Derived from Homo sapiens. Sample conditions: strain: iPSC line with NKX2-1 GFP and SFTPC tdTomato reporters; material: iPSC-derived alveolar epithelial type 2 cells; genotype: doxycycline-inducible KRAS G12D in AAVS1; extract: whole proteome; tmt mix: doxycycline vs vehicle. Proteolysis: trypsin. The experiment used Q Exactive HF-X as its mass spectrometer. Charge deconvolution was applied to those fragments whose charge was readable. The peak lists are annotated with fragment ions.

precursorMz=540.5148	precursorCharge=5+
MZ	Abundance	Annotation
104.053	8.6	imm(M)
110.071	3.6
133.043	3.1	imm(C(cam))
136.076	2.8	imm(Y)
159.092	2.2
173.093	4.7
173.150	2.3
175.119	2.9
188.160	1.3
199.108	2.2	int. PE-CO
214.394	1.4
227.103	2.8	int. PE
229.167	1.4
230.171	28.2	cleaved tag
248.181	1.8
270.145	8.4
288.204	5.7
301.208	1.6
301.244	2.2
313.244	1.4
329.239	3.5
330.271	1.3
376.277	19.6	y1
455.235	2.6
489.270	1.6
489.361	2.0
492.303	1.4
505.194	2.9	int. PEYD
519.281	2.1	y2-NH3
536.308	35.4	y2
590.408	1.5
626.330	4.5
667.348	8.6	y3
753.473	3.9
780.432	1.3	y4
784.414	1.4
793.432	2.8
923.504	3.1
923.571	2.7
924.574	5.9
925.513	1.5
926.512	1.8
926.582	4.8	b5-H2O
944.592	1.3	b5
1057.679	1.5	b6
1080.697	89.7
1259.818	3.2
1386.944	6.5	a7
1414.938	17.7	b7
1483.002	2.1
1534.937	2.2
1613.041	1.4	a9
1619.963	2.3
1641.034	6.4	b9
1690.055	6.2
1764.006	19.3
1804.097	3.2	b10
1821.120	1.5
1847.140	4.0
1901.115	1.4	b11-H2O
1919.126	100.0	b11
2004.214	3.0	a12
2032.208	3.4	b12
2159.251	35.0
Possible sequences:
1. GGDK[+229.1629]K[+229.1629]LK[+229.1629]PEYDIMC[+57.0215]K[+229.1629]: very high
PTMs: a TMT 6/10/11-plex tag on K4, a TMT 6/10/11-plex tag on K5, a TMT 6/10/11-plex tag on K7, carbamidomethylation on C14 and a TMT 6/10/11-plex tag on K15
Molecular formula: C109[13C]16H208N24[15N]4O32S2
Monoisotopic mass: 2697.5369 Da
Intensity explained: 52%
Cleavages seen: 9 of 14
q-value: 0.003
Protein: Obg-like ATPase 1 (OLA1, Q9NTK5)
Position in protein: 174-188
Taxon: Homo sapiens
Stretches of unproven order: G1-K5, P8-E9